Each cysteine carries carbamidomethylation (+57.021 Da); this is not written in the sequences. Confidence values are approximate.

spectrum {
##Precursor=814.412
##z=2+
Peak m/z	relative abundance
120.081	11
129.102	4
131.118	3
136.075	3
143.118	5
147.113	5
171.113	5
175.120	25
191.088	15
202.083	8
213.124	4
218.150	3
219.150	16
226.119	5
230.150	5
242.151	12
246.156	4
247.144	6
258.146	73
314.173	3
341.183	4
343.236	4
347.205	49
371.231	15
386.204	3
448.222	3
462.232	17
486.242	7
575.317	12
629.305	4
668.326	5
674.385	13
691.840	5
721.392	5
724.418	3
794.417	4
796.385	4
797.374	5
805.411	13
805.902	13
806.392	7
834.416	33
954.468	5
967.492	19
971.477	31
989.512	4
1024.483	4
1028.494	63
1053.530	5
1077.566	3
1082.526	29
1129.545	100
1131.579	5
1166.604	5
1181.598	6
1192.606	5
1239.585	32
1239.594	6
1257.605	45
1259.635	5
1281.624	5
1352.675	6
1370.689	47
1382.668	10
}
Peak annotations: 175.120 y1+ +R | 246.156 y2+ +A | 347.205 y3+ +T | 462.232 y4+ +D | 575.317 y5+ +I | 674.385 y6+ +V | 834.416 y7+ +C | 971.477 y8+ +H | 486.242 y8++ | 1028.494 y9+ +G | 1129.545 y10+ +T | 1257.605 y11+ +Q | 629.305 y11++ | 1370.689 y12+ +L | 258.146 b3+ +SGI | 371.231 b4+ +L | 794.417 b8+ | 1166.604 b11+ +CVI | 1281.624 b12+ +D | 1382.668 b13+ +T | 691.840 b13++ | 1239.594 y11-H2O+ | 1352.675 y12-H2O+ | 230.150 a3+ | 343.236 a4+ | 805.411 prec-H2O++ | 805.902 prec-NH3++ | 143.118 internal-GI-CO | 171.113 internal-GI | 242.151 internal-LQ
Peptide: SGILQTGHCVIDTAR [very strong, 99%]
Theoretical neutral mass: 1626.8148 Da; Intensity explained: 72%; Bond coverage: 12 of 14; From protein: Nucleoside triphosphate pyrophosphatase (maf, A0ABY3Z020); Location: 112-126; Measured neutral mass: 1626.809 Da; Order not fixed by the main ion series: S1-I3

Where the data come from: This one is from Streptomyces rimosus subsp. rimosus. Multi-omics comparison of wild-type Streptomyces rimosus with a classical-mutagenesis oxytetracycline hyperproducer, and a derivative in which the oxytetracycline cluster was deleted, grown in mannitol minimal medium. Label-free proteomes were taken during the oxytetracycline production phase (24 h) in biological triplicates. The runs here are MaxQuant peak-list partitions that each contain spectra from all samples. Experimental condition: material: cells. Digested with trypsin. Mass spectrometer: Q Exactive HF. Fragments with a clear isotope pattern were recalculated as singly charged ions.